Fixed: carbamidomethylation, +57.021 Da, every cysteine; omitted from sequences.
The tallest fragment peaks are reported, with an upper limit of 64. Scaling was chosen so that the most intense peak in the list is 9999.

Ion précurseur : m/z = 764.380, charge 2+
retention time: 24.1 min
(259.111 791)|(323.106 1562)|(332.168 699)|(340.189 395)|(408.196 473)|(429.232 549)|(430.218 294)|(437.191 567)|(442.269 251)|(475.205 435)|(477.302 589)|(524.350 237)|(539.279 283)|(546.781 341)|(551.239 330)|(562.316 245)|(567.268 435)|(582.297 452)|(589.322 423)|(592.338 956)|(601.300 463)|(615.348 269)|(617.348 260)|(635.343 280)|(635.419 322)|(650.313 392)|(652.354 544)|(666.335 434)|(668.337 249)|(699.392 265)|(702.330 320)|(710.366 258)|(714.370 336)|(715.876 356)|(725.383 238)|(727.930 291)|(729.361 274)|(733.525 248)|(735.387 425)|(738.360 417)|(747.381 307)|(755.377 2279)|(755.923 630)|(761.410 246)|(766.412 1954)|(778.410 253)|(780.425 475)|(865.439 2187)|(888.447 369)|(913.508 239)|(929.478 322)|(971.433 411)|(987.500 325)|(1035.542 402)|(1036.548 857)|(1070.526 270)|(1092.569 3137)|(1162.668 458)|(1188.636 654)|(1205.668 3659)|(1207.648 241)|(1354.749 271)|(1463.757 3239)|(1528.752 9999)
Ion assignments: b2 at 323.106 | a3 at 408.196 | b4-H2O at 475.205 | y4 at 477.302 | y10^2 at 546.781 | y5 at 592.338 | precursor-H2O^2 at 755.377 | y6 at 778.410 | y7 at 865.439 | y9 at 1035.542 | y10 at 1092.569 | y11-NH3 at 1188.636 | y11 at 1205.668
Proposed peptides:
1. (+27.99)-M(+15.99)FIGGLSWDTTKK - 0.85
2. another sequence or form - 0.15
Calculated monoisotopic mass: 1526.7439 Da; Intensity explained: 34%; Bond coverage: 7 of 12; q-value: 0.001; Source protein: Heterogeneous nuclear ribonucleoprotein D0 (Hnrnpd, Q60668); Protein positions: 99-111; Species: Mus musculus; Observed mass: 1526.745 Da

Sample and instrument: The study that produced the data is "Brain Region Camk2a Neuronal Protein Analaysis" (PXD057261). Sample origin: Mus musculus. Conditions of this sample: extract: BONCAT-labelled protein enrichment (DBCO beads). The peptides come from proteins digested with trypsin. The peptides were measured on timsTOF Pro.